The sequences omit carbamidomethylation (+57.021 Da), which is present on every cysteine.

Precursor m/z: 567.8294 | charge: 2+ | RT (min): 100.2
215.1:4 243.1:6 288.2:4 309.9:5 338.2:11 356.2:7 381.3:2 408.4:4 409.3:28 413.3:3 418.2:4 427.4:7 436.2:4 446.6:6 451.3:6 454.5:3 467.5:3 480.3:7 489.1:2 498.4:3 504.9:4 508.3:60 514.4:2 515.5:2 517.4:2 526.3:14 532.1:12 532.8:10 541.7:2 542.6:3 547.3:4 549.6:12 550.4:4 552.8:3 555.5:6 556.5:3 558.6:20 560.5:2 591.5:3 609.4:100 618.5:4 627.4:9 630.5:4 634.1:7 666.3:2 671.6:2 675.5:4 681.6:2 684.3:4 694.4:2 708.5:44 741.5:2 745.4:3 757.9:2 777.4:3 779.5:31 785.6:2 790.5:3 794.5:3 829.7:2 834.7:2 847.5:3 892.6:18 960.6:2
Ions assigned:
m/z 609.4: y5
m/z 508.3: y4
m/z 708.5: y6
m/z 779.5: y7
m/z 409.3: b4-18
m/z 558.6: precursor-18(2+)
m/z 892.6: y8
m/z 526.3: b5
m/z 338.2: b3-18
m/z 627.4: b6
m/z 427.4: b4
m/z 356.2: b3
m/z 243.1: b2
m/z 451.3: y3
m/z 215.1: a2
m/z 288.2: y2
m/z 498.4: a5
m/z 591.5: y5-18
m/z 847.5: b8
m/z 960.6: b9
Candidate: ELLAVTGYLR (confidence 99%)
Modified residues: none
Monoisotopic mass: 1133.6445 Da
Explained intensity: 70%
Backbone bonds with an ion: 8 of 9
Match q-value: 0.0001
Protein: Putative Cys-tRNA(Pro)/Cys-tRNA(Cys) deacylase YjdI (yjdI, O31650)
Location: 94-103
Order taken from the database: E1-L2

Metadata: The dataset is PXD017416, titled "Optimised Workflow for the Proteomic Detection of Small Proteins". The sample derives from Bacillus subtilis subsp. subtilis str. 168. Recorded for this sample: strain: 168 trp+; material: cells; extract: trypsin digest; method: LTQ Orbitrap Elite, CID. Proteolysis: trypsin. Peptide fragmentation: CID. The fragment scans are low resolution (about ±0.5 m/z).